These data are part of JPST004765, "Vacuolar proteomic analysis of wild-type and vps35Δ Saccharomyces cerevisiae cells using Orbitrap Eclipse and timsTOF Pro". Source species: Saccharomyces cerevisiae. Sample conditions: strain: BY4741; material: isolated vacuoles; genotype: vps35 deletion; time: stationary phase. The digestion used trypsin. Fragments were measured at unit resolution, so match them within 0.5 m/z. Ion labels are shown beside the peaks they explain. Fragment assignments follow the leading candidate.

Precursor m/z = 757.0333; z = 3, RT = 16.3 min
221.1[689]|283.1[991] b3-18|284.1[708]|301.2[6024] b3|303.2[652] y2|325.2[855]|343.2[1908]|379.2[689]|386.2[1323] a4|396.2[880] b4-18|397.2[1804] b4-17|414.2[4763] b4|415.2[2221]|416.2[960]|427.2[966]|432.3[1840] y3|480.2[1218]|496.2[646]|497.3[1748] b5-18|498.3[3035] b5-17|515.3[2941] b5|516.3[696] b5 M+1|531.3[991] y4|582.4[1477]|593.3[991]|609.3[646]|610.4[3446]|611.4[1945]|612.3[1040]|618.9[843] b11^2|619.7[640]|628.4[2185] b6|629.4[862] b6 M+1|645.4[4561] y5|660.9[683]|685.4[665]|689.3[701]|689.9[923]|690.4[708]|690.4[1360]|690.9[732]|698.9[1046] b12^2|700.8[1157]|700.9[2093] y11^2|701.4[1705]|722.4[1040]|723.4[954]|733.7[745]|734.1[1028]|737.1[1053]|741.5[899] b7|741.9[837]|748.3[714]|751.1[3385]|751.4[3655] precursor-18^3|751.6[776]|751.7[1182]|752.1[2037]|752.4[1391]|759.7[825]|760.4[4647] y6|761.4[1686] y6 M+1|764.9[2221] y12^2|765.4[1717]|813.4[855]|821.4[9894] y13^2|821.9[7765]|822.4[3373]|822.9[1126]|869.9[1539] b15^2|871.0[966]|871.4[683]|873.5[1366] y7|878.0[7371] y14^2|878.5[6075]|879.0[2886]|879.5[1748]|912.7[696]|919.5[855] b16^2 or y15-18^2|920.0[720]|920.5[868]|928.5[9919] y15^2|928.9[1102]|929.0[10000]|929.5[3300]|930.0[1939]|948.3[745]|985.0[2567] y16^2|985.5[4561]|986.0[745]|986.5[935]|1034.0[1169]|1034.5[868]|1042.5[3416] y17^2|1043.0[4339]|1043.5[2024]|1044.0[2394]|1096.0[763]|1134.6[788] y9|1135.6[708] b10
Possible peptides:
  ANDLTIIQHETC[+57.0215]LDNVEQR	secure, 99%
Backbone bonds with an ion: 15 of 18
Measured neutral mass: 2268.078 Da
Residues whose order the peaks leave open: A1-N2, H9-E10, Q18-R19